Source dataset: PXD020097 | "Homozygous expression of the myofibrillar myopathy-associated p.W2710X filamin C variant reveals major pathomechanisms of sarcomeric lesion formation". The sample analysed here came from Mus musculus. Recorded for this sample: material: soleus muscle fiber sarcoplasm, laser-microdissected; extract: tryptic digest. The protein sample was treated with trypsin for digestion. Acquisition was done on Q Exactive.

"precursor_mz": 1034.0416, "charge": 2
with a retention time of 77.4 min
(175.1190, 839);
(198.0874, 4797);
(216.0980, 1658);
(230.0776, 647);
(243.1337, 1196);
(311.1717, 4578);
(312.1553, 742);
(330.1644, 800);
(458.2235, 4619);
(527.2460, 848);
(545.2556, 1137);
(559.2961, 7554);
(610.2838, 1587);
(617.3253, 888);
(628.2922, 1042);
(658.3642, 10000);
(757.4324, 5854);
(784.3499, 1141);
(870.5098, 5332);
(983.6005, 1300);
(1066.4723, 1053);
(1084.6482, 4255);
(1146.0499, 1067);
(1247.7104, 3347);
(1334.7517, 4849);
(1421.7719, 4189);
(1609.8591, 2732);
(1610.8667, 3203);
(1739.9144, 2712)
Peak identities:
175.12,y1
198.09,b2-H2O
216.10,b2
243.13,int(IE)
311.17,b3-H2O
312.16,int(SIE-H2O)
330.16,int(SIE)
458.22,b4
527.25,b5-H2O
545.26,b5
559.30,y5
628.29,b6-H2O
658.36,y6
757.43,y7
870.51,y8
983.60,y9
1066.47,b10-H2O
1084.65,y10
1247.71,y11
1334.75,y12
1421.77,y13
1609.86,y15
1610.87,y15 isotope
What it could be:
- [Carbamidomethyl]-ASIESTSSYTLLVVGNVNR: medium, 70%
- none of these: very low, 30%